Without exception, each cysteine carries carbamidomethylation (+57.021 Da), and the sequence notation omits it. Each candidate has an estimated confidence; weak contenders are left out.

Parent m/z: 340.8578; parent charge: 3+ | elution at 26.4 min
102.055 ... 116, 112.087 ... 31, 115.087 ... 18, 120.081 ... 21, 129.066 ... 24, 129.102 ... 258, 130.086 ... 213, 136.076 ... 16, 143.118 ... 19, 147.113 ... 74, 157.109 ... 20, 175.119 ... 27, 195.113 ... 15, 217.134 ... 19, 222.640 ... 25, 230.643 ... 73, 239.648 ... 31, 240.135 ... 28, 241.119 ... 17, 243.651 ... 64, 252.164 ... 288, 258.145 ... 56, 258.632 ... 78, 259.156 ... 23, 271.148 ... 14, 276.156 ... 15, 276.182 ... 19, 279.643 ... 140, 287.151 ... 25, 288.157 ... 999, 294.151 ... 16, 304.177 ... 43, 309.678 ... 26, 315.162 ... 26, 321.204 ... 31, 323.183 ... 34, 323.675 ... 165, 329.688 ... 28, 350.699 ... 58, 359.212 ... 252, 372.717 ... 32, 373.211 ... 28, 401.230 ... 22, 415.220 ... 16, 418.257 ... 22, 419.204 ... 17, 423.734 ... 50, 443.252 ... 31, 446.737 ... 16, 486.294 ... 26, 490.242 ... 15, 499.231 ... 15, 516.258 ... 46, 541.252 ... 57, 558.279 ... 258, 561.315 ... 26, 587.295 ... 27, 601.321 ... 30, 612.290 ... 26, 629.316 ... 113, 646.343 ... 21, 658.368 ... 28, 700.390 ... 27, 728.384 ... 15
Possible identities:
1. RFRDAVEK | 99%
Modifications: none; Elemental formula: C44H73N15O13; Calculated mass: 1019.5512 Da; Precursor error: +0.3 ppm; Intensity explained: 63%; Cleavages seen: 6 of 7; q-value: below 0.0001; Residues the ladder does not order: R1-F2
Labelled peaks:
- 147.113: y1
- 276.156: y2
- 304.177: b2
- 230.643: b3++
- 288.157: b4++
- 646.343: b5
- 323.675: b5++
- 373.211: b6++
- 129.102: y1-H2O
- 130.086: y1-NH3
- 258.145: y2-H2O
- 287.151: b2-NH3
- 443.252: b3-NH3
- 558.279: b4-NH3
- 279.643: b4-NH3++
- 629.316: b5-NH3
- 315.162: b5-NH3++
- 728.384: b6-NH3
- 276.182: a2
- 419.204: internal-FRD
- 490.242: internal-FRDA
- 102.055: imm. E
- 112.087: imm. R-NH3
- 120.081: imm. F

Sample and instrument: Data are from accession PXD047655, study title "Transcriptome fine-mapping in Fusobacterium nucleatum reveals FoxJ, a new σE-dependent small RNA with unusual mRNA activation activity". Sample source (organism): Fusobacterium nucleatum subsp. nucleatum ATCC 23726. Protein cleavage by trypsin. Instrument used: Orbitrap Fusion. Fragmentation used: HCD.